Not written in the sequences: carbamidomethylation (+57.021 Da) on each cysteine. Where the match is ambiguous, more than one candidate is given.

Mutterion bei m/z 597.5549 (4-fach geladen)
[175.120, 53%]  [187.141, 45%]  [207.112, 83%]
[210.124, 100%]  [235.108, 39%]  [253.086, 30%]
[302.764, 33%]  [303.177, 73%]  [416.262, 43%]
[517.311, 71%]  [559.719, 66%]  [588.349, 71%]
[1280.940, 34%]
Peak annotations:
175.120  y1
207.112  a2
235.108  b2
303.177  y3
416.262  y4
517.311  y5
588.349  y6
Assignment: YANLDKEQLHDKNETATIAGR [fairly confident]
PTMs: none
Molecular formula: C101H163N31O36
Theoretical neutral mass: 2386.1877 Da
Explained intensity: 58%
Bonds covered: 6 of 20
Organism: Streptococcus pneumoniae
Precursor neutral mass: 2386.190 Da

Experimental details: The study's record names Streptococcus pneumoniae TIGR4 and Streptococcus pneumoniae D39. Sample details: strain: TIGR4; genotype: wild type; material: cell lysate; extract: size-exclusion fractions 4-5, >10 kDa, SDS-PAGE band. Proteins were digested with trypsin. Run on Q Exactive HF.